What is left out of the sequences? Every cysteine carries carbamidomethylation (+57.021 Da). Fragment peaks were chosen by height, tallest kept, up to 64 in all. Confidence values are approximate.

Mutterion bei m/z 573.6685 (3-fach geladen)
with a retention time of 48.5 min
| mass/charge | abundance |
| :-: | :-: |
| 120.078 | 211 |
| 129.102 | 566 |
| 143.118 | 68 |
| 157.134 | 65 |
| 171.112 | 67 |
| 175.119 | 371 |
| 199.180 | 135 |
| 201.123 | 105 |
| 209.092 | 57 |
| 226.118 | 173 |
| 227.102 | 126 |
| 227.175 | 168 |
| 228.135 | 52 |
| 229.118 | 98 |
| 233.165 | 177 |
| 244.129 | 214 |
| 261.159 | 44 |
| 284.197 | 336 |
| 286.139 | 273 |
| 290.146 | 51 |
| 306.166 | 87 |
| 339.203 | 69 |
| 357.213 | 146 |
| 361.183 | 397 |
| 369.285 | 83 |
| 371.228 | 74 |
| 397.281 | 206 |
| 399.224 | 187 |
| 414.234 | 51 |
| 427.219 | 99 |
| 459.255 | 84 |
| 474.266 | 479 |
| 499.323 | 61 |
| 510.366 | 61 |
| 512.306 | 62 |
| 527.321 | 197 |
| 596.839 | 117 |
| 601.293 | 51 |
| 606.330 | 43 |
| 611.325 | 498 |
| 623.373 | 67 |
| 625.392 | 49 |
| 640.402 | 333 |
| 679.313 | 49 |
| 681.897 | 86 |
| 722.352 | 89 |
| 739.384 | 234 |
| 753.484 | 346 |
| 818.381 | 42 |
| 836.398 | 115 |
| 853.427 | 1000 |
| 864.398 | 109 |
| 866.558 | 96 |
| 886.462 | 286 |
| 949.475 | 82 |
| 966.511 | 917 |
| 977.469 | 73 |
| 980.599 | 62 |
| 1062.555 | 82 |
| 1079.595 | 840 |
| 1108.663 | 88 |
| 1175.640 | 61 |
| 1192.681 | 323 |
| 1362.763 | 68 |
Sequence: KDIGIILINQHIADR - 0.99
Modified residues: none
Monoisotopic mass: 1717.9839 Da
Mass error: -0.1 ppm
Intensity explained: 79%
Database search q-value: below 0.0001
Observed mass: 1717.984 Da
Fragment annotation:
853.427  y7
966.511  y8
1079.595  y9
611.325  y5
474.266  y4
361.183  y3
175.119  y1
753.484  b7
284.197  internal-IGI
640.402  b6
1192.681  y10
286.139  internal-DIG
739.384  y6
244.129  b2
397.281  internal-IGII
527.321  b5
399.224  internal-DIGI
226.118  b2-H2O
227.175  internal-II
357.213  b3
199.180  internal-II-CO
227.102  b2-NH3
596.839  y10²⁺
836.398  y7-NH3
201.123  internal-DI-CO
427.219  y7²⁺
229.118  internal-DI
722.352  y6-NH3
1108.663  b10
306.166  y5²⁺
681.897  y12²⁺
949.475  y8-NH3
339.203  b3-H2O
143.118  internal-IG-CO
171.112  internal-IG
623.373  b11²⁺
499.323  a5
228.135  internal-IN
290.146  y2
414.234  b4

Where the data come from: The sample originates from Sordaria macrospora. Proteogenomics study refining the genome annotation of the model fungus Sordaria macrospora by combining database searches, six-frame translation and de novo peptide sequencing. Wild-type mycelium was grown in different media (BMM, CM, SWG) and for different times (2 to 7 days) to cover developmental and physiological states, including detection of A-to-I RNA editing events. The protease used was trypsin.